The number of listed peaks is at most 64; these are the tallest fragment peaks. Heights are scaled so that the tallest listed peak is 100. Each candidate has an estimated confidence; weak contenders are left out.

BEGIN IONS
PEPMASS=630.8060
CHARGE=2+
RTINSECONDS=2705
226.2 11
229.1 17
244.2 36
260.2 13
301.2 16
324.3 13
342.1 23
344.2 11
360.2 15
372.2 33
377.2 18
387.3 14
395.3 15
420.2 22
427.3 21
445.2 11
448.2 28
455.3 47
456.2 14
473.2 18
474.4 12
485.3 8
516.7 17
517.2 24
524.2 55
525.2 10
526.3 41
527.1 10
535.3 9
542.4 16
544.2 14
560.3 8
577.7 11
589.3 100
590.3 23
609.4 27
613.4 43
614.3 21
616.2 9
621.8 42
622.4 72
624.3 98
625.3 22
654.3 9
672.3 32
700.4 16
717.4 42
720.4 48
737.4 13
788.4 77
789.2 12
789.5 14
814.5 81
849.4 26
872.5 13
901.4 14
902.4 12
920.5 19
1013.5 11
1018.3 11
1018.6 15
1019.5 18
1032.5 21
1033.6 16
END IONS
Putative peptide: EVMIAQPEDTK (0.99)
Elemental formula: C53H89N13O20S; Monoisotopic mass: 1259.6068 Da; Precursor error: -7.4 ppm; Intensity explained: 37%; Bond coverage: 6 of 10; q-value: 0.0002; From protein: NAD-dependent epimerase/dehydratase domain-containing protein (AB1Y20_001196, A0AB34K807); Measured neutral mass: 1259.597 Da
Ion assignments: b2 (229.1), b3-H2O (342.1), b3 (360.2), a4 (445.2), b4-H2O (455.3), b4-H2O M+1 (456.2), b4 (473.2), b5-H2O (526.3), b5-H2O M+1 (527.1), b5 (544.2), y5 (589.3), y5 M+1 (590.3), precursor-H2O^2+ (621.8), b6-H2O (654.3), b6 (672.3), y6 (717.4), y7 (788.4), y8 (901.4), b9 (1013.5), y9 (1032.5), y9 M+1 (1033.6)

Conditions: Sample organism: Prymnesium parvum. The sample: strain: 12B1; material: lyophilized cell pellet; extract: tryptic peptides (urea/SDS lysate). The digest was prepared with trypsin. Fragmentation: CID; instrument: Orbitrap Fusion. Fragments were measured at unit resolution, so match them within 0.5 m/z.